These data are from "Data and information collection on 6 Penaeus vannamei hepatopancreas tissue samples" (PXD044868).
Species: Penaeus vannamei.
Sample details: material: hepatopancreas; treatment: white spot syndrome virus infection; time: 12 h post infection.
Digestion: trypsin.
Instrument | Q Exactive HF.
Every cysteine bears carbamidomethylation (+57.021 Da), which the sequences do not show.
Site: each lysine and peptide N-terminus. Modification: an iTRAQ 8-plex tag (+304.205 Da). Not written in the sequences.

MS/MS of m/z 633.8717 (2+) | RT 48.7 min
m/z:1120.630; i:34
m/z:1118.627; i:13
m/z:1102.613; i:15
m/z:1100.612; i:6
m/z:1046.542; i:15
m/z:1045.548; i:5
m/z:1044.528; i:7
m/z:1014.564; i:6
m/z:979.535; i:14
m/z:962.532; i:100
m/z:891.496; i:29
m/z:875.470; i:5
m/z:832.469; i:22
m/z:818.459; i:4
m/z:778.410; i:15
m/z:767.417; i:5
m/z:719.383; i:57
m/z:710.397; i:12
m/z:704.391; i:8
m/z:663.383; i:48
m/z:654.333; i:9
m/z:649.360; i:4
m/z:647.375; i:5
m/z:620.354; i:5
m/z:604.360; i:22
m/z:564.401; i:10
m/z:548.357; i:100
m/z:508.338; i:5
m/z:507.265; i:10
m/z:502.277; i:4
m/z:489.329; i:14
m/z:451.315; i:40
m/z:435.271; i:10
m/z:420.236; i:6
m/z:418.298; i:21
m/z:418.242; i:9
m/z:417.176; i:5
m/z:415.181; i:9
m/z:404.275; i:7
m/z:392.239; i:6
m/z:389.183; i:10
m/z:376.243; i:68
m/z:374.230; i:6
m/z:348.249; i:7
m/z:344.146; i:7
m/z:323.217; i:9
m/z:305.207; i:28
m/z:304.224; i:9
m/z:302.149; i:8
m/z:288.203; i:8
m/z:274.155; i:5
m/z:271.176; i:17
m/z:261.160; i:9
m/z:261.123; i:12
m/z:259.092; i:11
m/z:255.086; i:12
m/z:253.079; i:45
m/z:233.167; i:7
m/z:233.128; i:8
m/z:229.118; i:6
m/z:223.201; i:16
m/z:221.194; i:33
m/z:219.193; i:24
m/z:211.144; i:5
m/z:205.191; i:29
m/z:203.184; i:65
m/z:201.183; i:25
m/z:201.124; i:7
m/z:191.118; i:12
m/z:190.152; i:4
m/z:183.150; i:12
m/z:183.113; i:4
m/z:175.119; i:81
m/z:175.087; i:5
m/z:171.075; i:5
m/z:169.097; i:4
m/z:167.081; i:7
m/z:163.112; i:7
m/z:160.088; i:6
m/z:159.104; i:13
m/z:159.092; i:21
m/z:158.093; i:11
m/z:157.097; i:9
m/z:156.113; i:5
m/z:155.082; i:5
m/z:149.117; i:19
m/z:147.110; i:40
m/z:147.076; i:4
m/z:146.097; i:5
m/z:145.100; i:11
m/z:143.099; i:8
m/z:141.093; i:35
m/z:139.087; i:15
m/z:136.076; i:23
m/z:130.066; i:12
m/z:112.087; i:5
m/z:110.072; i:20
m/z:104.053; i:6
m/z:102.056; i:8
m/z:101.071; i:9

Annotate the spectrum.
y1 +R = 175.119 | y2 +I = 288.203 | y3 +F = 435.271 | y4 +I = 548.357 | y5 +D = 663.383 | y6 +D = 778.410 | y7 +I = 891.496 | b2 +AI = 489.329 | b3 +D = 604.360 | b4 +D = 719.383 | b5 +I = 832.469 | b6 +F = 979.535 | y1-NH3 = 158.093 | y2-NH3 = 271.176 | y3-NH3 = 418.242 | a1 = 348.249 | internal-IDD = 344.146 | Imm-R-NH3 = 112.087

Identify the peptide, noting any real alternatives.
AIDDIFIR
ID confidence: confident
Alternative assignments: none in contention

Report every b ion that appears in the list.
b2, b3, b4, b5 and b6.

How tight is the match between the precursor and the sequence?
A theoretical m/z of 633.8716 puts the error at +0.2 ppm.

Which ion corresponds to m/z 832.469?
The identity of the m/z 832.469 peak is b5: the first 5 residues (AIDDI), charge 1+.